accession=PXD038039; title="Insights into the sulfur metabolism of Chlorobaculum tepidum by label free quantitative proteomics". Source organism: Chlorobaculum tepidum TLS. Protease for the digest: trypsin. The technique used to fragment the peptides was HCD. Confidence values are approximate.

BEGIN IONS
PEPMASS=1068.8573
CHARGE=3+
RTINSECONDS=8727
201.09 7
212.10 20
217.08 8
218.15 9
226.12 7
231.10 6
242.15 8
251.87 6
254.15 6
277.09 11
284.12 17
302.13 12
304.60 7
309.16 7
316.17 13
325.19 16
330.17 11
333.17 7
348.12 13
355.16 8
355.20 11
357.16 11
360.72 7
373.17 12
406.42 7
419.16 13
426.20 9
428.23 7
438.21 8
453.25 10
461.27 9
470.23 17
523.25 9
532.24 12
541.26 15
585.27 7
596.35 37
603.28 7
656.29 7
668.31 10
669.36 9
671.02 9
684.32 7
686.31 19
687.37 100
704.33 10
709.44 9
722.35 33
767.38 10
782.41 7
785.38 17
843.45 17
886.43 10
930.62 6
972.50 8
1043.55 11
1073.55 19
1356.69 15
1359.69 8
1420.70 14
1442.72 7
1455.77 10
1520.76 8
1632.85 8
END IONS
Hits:
#1 ATEAAM[Oxidation]EALESPNIQLVSM[Oxidation]ITEGVPEKDAK	fairly high
Modified residues: oxidation on M6 and oxidation on M19 | Calculated monoisotopic mass: 3203.5578 Da | Bond coverage: 11 of 29 | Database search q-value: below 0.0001 | Order not fixed by the main ion series: A1-E3, A5-Q15, L16-V17, S18-I20, G23-V24, P25-E26, A29-K30
Peak identities: y2 218.15, y3 333.17, y4 461.27, y6 687.37, y8 843.45, y9 972.50, y10 1073.55, y13 1420.70, y15 1632.85, b3 302.13, b4 373.17, y6-H2O 669.36, y13-CH4SO 1356.69, y14-CH4SO 1455.77, b3-H2O 284.12, b4-H2O 355.16, b5-H2O 426.20, b7-CH4SO 656.29, int(GVP) 254.15, int(PNI) 325.19, int(LES) 330.17, int(AM[Oxidation]E) 348.12, int(PEK) 355.20, int(EAAM[Oxidation]) 419.16, int(PNIQ) 453.25, int(PEKD) 470.23, int(PEKDA) 541.26